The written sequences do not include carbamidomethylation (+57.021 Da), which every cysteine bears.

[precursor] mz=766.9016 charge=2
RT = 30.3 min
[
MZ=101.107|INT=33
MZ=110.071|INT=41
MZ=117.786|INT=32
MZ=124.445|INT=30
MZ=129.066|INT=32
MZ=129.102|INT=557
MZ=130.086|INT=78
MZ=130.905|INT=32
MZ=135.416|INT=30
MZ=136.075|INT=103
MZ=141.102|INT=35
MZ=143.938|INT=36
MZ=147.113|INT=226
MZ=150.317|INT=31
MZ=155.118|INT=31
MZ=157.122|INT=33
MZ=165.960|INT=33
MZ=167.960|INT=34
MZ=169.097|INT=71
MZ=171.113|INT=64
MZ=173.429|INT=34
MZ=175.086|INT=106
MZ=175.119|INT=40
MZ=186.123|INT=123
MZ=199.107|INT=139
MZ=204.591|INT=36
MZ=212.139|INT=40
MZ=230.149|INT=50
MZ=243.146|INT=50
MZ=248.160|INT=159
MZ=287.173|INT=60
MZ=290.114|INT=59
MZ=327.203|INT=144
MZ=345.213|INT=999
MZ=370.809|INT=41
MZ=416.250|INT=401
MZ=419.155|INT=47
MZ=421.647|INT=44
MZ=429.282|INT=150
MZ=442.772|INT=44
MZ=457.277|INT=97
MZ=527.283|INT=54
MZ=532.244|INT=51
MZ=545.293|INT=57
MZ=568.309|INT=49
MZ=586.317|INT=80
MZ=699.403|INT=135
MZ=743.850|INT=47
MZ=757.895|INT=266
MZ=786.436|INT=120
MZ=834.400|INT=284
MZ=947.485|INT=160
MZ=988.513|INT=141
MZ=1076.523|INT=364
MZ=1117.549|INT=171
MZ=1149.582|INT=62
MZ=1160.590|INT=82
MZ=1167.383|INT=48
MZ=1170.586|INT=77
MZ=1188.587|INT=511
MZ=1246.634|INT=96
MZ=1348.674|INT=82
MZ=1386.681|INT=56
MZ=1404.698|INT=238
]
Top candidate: KGTGIELSW(+15.99)EAPTK
Certainty: toss-up, 45%
Other possibilities: KGTGIEISW(+15.99)EAPTK (toss-up, 45%)
Leucine and isoleucine cannot be told apart here.
Measured neutral mass: 1531.789 Da
Peak annotations under the best match: a_1+ (101.107); y_1-H2O+ (129.102); y_1-NH3+ (130.086); y_1+ (147.113); b_2-NH3+ (169.097); int(GI) (171.113); b_2+ (186.123); int(PT) (199.107); y_2-H2O+ (230.149); y_2+ (248.160); b_3+ (287.173); int(SW(+15.99)) (290.114); y_3-H2O+ (327.203); y_3+ (345.213); y_4+ (416.250); int(SW(+15.99)E) (419.155); a_5+ (429.282); b_5+ (457.277); y_5-H2O+ (527.283); int(ELSW(+15.99)) (532.244); y_5+ (545.293); b_6-H2O+ (568.309); b_6+ (586.317); b_7+ (699.403); parent-H2O++ (757.895); b_8+ (786.436); y_7+ (834.400); y_8+ (947.485); b_9+ (988.513); y_9+ (1076.523); b_10+ (1117.549); a_11+ (1160.590); b_11-H2O+ (1170.586); b_11+ (1188.587); y_11+ (1246.634); b_13+ (1386.681); y_13+ (1404.698)

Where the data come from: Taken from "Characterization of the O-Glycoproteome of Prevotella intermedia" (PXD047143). Organism(s): Prevotella intermedia ATCC 25611 = DSM 20706. Prevotella intermedia was fractionated into membrane, soluble, detergent-extracted inner membrane and outer membrane vesicle samples to characterise its O-glycoproteome. Some membrane and vesicle samples were partially deglycosylated with trifluoromethanesulfonic acid. Proteins were separated by SDS-PAGE into 12 gel segments, digested and analysed by LC-MS/MS. Experimental condition: strain: ATCC 25611. Cleaved with trypsin. Instrument for these spectra: Orbitrap Fusion Lumos.